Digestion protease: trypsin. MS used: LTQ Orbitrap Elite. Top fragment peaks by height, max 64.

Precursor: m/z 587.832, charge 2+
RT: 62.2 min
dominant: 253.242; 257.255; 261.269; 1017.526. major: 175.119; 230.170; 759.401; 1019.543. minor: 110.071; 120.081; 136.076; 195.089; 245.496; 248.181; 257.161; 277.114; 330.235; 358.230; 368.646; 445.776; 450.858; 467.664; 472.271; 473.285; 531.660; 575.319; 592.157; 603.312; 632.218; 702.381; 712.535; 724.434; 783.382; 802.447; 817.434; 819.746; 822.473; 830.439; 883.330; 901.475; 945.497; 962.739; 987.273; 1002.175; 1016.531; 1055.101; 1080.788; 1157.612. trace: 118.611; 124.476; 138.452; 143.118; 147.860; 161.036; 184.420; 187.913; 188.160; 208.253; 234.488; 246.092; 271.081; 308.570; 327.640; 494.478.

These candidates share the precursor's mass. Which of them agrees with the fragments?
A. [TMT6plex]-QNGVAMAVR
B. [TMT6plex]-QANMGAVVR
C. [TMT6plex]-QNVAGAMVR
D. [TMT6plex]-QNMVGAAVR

D, which is [TMT6plex]-QNMVGAAVR. Matched b and y fragment ions: 6 for A, 4 for B, 5 for C and 10 for D.

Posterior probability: 99%
Interpreted peaks: y1 (175.12), y5 (473.29), y8 (817.43), b1 (358.23), b2 (472.27), b3 (603.31), b4 (702.38), b5 (759.40), b6 (830.44), b7 (901.48), y2-NH3 (257.16), a1 (330.24), a3 (575.32), a6 (802.45), cleaved tag (230.17)